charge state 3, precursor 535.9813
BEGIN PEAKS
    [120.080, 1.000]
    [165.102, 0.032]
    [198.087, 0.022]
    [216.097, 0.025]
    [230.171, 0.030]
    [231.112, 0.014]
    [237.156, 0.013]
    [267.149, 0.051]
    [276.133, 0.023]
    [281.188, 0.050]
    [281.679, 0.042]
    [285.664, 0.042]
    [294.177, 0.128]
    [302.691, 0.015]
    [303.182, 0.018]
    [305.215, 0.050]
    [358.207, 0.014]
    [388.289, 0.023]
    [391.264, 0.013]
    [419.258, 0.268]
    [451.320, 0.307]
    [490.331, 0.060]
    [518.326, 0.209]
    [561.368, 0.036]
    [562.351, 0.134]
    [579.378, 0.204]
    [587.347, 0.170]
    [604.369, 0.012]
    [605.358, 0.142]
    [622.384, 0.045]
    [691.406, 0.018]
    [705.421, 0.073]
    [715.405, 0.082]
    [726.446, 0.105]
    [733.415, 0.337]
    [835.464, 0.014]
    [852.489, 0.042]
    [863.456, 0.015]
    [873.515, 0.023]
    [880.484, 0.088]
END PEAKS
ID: (tmtpro)-NVSQFFQK(tmtpro)
Probability: 99%
Alternative assignments: none found
Mods: a TMTpro tag on the N-terminus and a TMTpro tag on K8 | Calculated monoisotopic mass: 1604.9172 Da | Bond coverage: 7 of 7 | Protein: Serine/threonine-protein kinase RIO3 (RIOK3, O14730) | Location: 445-452
Peak assignments: imm(F) 120.080, internal SQ-18 198.087, internal SQ 216.097, internal QF 276.133, y2-17^2 281.679, intact tag 305.215, a1 391.264, b1 419.258, y1 451.320, a2 490.331, b2 518.326, y2-18 561.368, y2-17 562.351, y2 579.378, b3-18 587.347, b3 605.358, a4 705.421, b4-18 715.405, y3 726.446, b4 733.415, a5 852.489, b5-17 863.456, y4 873.515, b5 880.484

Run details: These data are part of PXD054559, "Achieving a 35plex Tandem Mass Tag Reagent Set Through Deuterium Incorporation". Derived from Homo sapiens. The sample: material: cells. Digestion protease: trypsin. How were the ions fragmented? By HCD.